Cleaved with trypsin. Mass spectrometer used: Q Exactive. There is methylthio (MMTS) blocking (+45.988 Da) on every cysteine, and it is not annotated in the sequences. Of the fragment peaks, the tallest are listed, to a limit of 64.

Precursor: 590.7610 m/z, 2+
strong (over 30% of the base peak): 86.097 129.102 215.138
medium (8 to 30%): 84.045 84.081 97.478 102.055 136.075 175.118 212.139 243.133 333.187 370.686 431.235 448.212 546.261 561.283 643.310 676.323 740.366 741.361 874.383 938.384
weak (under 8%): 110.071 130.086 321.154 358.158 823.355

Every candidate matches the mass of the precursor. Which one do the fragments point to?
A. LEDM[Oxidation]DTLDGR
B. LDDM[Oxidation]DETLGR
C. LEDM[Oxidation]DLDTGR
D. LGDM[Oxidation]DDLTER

LEDM[Oxidation]DLDTGR, candidate C. Matching the b and y ions to the spectrum gives 6 for A, 1 for B, 8 for C and 1 for D.

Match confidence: 99%
Annotation: 84.05: immonium E-H2O; 86.10: immonium L/I; 102.06: immonium E; 175.12: y1; 215.14: a2; 243.13: b2; 333.19: y3; 358.16: b3; 448.21: y4; 676.32: y6; 823.36: y7; 874.38: y8-CH4SO; 938.38: y8